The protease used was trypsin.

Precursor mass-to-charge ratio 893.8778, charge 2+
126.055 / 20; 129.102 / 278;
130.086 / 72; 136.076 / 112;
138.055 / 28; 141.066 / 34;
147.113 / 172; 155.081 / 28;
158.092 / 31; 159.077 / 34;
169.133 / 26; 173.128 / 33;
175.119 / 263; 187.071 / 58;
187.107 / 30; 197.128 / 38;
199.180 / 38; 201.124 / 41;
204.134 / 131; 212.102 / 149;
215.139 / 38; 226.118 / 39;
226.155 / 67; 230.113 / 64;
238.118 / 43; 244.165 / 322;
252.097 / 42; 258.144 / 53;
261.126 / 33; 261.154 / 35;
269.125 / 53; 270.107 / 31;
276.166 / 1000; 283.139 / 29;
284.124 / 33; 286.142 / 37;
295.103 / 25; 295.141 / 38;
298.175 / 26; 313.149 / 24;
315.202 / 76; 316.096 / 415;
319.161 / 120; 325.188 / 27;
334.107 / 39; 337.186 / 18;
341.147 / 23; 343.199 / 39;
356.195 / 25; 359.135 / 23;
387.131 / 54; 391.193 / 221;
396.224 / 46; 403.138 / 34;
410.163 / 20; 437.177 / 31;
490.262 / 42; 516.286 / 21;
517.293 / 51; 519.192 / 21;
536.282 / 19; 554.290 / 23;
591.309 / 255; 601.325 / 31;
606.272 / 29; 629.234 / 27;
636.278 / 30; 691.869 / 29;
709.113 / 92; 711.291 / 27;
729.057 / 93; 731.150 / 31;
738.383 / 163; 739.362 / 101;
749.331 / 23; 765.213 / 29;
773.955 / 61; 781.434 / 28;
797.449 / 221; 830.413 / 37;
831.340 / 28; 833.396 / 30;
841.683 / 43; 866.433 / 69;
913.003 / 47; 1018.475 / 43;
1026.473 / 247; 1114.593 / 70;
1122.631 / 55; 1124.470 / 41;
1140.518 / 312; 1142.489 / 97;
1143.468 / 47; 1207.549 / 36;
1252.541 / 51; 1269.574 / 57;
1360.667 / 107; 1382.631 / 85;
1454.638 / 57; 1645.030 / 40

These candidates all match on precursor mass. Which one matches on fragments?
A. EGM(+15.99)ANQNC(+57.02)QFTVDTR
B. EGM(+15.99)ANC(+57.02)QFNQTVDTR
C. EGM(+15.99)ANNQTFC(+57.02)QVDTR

A
Matched b and y fragment ions: 13 for A, 10 for B and 9 for C.

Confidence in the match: high
Assigned peaks: 175.119 y1 | 276.166 y2 | 391.193 y3 | 490.262 y4 | 591.309 y5 | 738.383 y6 | 866.433 y7 | 1026.473 y8 | 1140.518 y9 | 1382.631 y11 | 187.071 b2 | 334.107 b3 | 519.192 b5 | 158.092 y1-NH3 | 270.107 b3-CH4SO | 316.096 b3-H2O | 341.147 b4-CH4SO | 387.131 b4-H2O | 629.234 b6-H2O | 159.077 a2 | 173.128 int TV-CO | 201.124 int TV | 403.138 int QNC(+57.02)